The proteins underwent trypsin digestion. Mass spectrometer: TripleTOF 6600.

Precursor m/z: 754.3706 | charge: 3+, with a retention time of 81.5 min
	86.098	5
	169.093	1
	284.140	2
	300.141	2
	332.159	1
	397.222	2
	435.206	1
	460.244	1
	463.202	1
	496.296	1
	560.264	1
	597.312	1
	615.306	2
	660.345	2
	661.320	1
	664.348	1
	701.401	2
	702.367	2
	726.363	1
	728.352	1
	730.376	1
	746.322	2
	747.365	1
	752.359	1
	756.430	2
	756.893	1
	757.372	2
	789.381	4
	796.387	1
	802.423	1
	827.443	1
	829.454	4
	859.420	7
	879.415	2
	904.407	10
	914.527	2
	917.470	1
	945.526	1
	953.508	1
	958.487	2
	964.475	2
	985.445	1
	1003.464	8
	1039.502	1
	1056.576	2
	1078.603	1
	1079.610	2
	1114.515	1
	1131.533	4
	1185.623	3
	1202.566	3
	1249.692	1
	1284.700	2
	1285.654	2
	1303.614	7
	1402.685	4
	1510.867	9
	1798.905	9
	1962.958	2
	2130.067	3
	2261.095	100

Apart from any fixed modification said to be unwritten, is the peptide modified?
None.

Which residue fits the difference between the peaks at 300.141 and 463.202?
The separation is 163.061, consistent with tyrosine (Y) at residue mass 163.063.

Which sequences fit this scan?
#1 MPAYPWLVTAQVDSSHTETK, 0.98

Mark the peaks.
615.306 = y5; 789.381 = y7; 904.407 = y8; 1003.464 = y9; 1131.533 = y10; 1202.566 = y11; 1303.614 = y12; 1402.685 = y13; 1798.905 = y16; 2130.067 = y19; 300.141 = b3; 463.202 = b4; 560.264 = b5; 746.322 = b6; 859.420 = b7; 958.487 = b8; 460.244 = y4-18; 985.445 = y9-18; 1114.515 = y10-17; 435.206 = a4; 2261.095 = precursor; 332.159 = int(PAY); 397.222 = int(PWL); 496.296 = int(PWLV); 86.098 = immonium L/I

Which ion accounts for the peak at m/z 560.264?
m/z 560.264 = b5; the first 5 residues (MPAYP), charge 1+.

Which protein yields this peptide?
Uncharacterized protein (PS683_00663, A0A5E6Q0Y1), residues 136 to 155 (other genes whose proteins hold it: 1).